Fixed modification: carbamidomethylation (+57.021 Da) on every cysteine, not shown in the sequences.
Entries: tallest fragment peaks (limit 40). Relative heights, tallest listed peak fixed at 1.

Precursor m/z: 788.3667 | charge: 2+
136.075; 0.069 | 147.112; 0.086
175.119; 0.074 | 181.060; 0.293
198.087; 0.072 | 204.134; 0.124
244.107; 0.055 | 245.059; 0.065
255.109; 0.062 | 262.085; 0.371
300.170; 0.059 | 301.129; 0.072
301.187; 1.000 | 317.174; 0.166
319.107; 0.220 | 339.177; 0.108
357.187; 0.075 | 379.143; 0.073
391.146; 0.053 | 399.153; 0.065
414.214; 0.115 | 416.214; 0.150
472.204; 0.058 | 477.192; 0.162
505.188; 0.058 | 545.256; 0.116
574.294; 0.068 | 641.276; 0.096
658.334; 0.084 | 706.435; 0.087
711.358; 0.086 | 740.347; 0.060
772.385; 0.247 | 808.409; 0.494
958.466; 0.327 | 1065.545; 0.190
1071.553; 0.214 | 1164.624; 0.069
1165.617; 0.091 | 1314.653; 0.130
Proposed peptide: NM(+15.99)GWLWNLEDPGK, probability 0.99
Molecular formula: C71H102N18O21S | Calculated mass: 1574.7188 Da | Precursor mass error: +0.1 ppm | Intensity explained: 66% | Backbone bonds with an ion: 11 of 12 | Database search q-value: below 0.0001
Peaks accounted for: 147.112 = y1, 204.134 = y2, 301.187 = y3, 416.214 = y4, 545.256 = y5, 658.334 = y6, 772.385 = y7, 958.466 = y8, 1071.553 = y9, 1314.653 = y11, 262.085 = b2, 319.107 = b3, 505.188 = b4, 198.087 = b2-64, 245.059 = b2-17, 255.109 = b3-64, 740.347 = b6-64, 477.192 = a4, 244.107 = int(GW), 300.170 = int(WL), 301.129 = int(WN), 391.146 = int(M(+15.99)GW), 399.153 = int(EDPG), 414.214 = int(LWN), 472.204 = int(NLED)

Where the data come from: Conditions of this sample: organism: Cuerna striata; material: spermatostyles (pooled from several males); extract: SDS-PAGE gel slice, in-gel tryptic digest; fraction: gel slice 2. Digestion enzyme: trypsin. The measurements were made on Orbitrap Fusion Lumos.